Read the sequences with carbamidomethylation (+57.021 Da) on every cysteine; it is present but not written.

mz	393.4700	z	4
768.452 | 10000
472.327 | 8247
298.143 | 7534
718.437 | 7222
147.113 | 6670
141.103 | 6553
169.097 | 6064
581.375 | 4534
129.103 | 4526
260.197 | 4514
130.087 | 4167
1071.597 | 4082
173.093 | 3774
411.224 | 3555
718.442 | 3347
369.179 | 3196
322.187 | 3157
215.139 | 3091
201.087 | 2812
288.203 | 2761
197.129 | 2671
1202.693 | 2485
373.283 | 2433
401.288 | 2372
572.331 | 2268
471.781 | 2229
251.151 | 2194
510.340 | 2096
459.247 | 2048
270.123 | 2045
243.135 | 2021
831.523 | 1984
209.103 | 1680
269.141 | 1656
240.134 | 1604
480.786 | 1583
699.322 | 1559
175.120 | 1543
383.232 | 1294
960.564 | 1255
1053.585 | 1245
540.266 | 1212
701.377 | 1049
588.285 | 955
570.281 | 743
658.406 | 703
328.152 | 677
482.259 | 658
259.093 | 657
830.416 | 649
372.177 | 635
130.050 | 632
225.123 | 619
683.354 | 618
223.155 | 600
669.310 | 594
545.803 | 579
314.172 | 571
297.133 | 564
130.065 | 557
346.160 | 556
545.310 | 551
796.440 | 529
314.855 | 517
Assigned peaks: 147.113: y1 +K | 260.197: y2 +L | 373.283: y3 +L | 510.340: y4 +H | 581.375: y5 +A | 718.437: y6 +H | 831.523: y7 +L | 960.564: y8 +E | 480.786: y8^2 | 545.310: y9^2 +E | 1202.693: y10 +L | 169.097: b2 +AP | 240.134: b3 +A | 369.179: b4 +E | 482.259: b5 +L | 129.103: y1-H2O | 130.087: y1-NH3 | 471.781: y8-H2O^2 | 1071.597: y9-H2O | 141.103: a2 | 173.093: internal-AE-CO | 201.087: internal-AE | 209.103: internal-HA | 215.139: internal-EL-CO | 223.155: internal-LH-CO | 225.123: internal-EL-H2O | 243.135: internal-EL | 251.151: internal-LH | 259.093: internal-EE | 298.143: internal-PAE | 314.172: internal-AEL | 322.187: internal-LHA | 346.160: internal-HAH | 372.177: internal-ELE | 411.224: internal-PAEL | 459.247: internal-LHAH | 540.266: internal-PAELE | 669.310: internal-PAELEE
Putative IDs: {"APAELEELHAHLLK": 0.99}
Modifications: none | Formula: C71H115N19O21 | Matched intensity: 68% | Neutral mass: 1569.851 Da | Stretches of unproven order: A1-P2

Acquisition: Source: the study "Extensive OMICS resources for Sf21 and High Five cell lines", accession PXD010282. The study covers Spodoptera frugiperda and Trichoplusia ni. The sample: strain: High Five; material: cells; extract: tryptic peptides, high pH reversed-phase prefractionated; method: MaxQuant Andromeda peak list, HCD FTMS. Peptides were produced with trypsin as the protease. Multiply charged fragments may be listed at their singly charged m/z, since the data were charge-deconvoluted.